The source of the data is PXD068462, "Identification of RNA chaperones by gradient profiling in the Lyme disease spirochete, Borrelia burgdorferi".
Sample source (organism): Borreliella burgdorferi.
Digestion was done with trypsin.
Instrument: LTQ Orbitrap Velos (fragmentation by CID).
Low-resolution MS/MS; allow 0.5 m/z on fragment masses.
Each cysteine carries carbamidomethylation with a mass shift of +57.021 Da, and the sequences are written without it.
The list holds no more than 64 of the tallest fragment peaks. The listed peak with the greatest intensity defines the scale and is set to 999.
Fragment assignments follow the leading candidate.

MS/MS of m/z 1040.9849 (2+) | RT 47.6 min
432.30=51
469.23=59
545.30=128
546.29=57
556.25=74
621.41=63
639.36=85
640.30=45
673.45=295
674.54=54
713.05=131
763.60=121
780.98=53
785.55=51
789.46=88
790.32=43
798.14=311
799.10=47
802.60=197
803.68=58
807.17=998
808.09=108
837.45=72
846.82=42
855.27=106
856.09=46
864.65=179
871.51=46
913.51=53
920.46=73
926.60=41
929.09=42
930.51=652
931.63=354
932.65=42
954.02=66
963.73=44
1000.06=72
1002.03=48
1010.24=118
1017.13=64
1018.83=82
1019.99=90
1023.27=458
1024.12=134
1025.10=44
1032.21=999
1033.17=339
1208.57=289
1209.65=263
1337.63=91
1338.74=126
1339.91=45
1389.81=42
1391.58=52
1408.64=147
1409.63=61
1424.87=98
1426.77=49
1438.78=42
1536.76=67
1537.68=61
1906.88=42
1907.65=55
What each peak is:
- prec-18^2, 1032.21
- y_13^2, 807.17
- y_7, 930.51
- y_7 M+1, 931.63
- y_13-18^2, 798.14
- y_5, 673.45
- y_9, 1208.57
- y_9 M+1, 1209.65
- y_6, 802.60
- y_14^2, 864.65
- b_12, 1408.64
- y_11^2, 713.05
- y_4, 545.30
- y_12^2, 763.60
- b_8-18, 855.27
- y_11, 1424.87
- y_10, 1337.63
- b_6-18, 639.36
- b_5, 556.25
- b_13, 1536.76
- b_16^2, 954.02
- b_12 M+1, 1409.63
- b_13 M+1, 1537.68
- b_4, 469.23
- y_6 M+1, 803.68
- y_4 M+1, 546.29
- y_5 M+1, 674.54
- y_7-17, 913.51
- b_12-17, 1391.58
- y_3, 432.30
- y_6-17, 785.55
- b_8-18 M+1, 856.09
- b_16, 1906.88
- y_15^2, 929.09
Candidate sequences:
#1 [-17.0265]-QIEDSTSEYDKEKLQER (firm)
Elemental formula: C87H137N23O36
Theoretical neutral mass: 2079.9597 Da
Matched intensity: 71%
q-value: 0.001
Organism: Borreliella burgdorferi
Precursor neutral mass: 2079.955 Da
Stretches of unproven order: Q1-I2, Y9-D10, Q15-E16